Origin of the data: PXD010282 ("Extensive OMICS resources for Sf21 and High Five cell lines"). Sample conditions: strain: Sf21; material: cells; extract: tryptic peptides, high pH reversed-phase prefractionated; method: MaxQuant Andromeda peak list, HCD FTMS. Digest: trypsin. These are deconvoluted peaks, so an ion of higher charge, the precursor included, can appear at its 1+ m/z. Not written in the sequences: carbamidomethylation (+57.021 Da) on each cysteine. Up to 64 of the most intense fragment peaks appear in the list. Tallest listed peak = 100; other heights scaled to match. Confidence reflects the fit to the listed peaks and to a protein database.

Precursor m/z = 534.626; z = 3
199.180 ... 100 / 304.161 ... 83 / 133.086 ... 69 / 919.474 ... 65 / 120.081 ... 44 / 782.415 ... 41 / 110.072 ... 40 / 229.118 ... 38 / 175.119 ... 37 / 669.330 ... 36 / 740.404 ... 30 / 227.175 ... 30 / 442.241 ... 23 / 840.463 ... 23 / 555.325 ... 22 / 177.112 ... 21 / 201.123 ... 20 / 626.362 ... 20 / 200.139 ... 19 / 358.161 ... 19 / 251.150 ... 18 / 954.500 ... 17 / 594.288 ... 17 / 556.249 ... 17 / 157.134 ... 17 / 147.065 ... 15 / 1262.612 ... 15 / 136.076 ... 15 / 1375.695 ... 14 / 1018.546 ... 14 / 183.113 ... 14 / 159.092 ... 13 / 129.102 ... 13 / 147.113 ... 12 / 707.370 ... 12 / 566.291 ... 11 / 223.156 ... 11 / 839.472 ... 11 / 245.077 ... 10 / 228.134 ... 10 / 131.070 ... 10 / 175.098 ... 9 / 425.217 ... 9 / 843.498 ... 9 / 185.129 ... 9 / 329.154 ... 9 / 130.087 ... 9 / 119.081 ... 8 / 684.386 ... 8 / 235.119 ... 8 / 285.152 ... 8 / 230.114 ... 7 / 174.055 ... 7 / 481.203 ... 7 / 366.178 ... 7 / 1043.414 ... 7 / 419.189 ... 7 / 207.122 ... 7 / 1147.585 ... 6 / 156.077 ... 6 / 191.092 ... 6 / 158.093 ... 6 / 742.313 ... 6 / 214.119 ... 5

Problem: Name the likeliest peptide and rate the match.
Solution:
- IIIDEVHLLHDER: 99%

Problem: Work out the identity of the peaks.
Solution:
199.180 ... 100 [a2] / 304.161 ... 83 [y2] / 133.086 ... 69 [unassigned] / 919.474 ... 65 [y7] / 120.081 ... 44 [unassigned] / 782.415 ... 41 [y6] / 110.072 ... 40 [H immonium] / 229.118 ... 38 [ID internal] / 175.119 ... 37 [y1] / 669.330 ... 36 [y5] / 740.404 ... 30 [unassigned] / 227.175 ... 30 [b2] / 442.241 ... 23 [unassigned] / 840.463 ... 23 [unassigned] / 555.325 ... 22 [unassigned] / 177.112 ... 21 [unassigned] / 201.123 ... 20 [ID-28 internal] / 626.362 ... 20 [unassigned] / 200.139 ... 19 [unassigned] / 358.161 ... 19 [IDE internal] / 251.150 ... 18 [HL internal] / 954.500 ... 17 [unassigned] / 594.288 ... 17 [unassigned] / 556.249 ... 17 [y4] / 157.134 ... 17 [unassigned] / 147.065 ... 15 [unassigned] / 1262.612 ... 15 [y10] / 136.076 ... 15 [unassigned] / 1375.695 ... 14 [y11] / 1018.546 ... 14 [y8] / 183.113 ... 14 [unassigned] / 159.092 ... 13 [unassigned] / 129.102 ... 13 [unassigned] / 147.113 ... 12 [unassigned] / 707.370 ... 12 [unassigned] / 566.291 ... 11 [unassigned] / 223.156 ... 11 [HL-28 internal] / 839.472 ... 11 [unassigned] / 245.077 ... 10 [DE internal] / 228.134 ... 10 [unassigned] / 131.070 ... 10 [unassigned] / 175.098 ... 9 [unassigned] / 425.217 ... 9 [unassigned] / 843.498 ... 9 [unassigned] / 185.129 ... 9 [unassigned] / 329.154 ... 9 [unassigned] / 130.087 ... 9 [unassigned] / 119.081 ... 8 [unassigned] / 684.386 ... 8 [unassigned] / 235.119 ... 8 [unassigned] / 285.152 ... 8 [unassigned] / 230.114 ... 7 [unassigned] / 174.055 ... 7 [unassigned] / 481.203 ... 7 [DEVH internal] / 366.178 ... 7 [EVH internal] / 1043.414 ... 7 [unassigned] / 419.189 ... 7 [y3] / 207.122 ... 7 [unassigned] / 1147.585 ... 6 [y9] / 156.077 ... 6 [unassigned] / 191.092 ... 6 [unassigned] / 158.093 ... 6 [y1-17] / 742.313 ... 6 [unassigned] / 214.119 ... 5 [unassigned]

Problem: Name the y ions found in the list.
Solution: y1, y2, y3, y4, y5, y6, y7, y8, y9, y10 and y11.

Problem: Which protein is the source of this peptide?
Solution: U5 small nuclear ribonucleoprotein 200 kDa helicase (LOC118278594, A0A9R0F426, Spodoptera frugiperda), residues 617 to 629; number of other genes with the same peptide: 3.

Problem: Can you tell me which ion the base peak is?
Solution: You are looking at a2 at m/z 199.180, which corresponds to the first 2 residues (II), charge 1+, minus CO.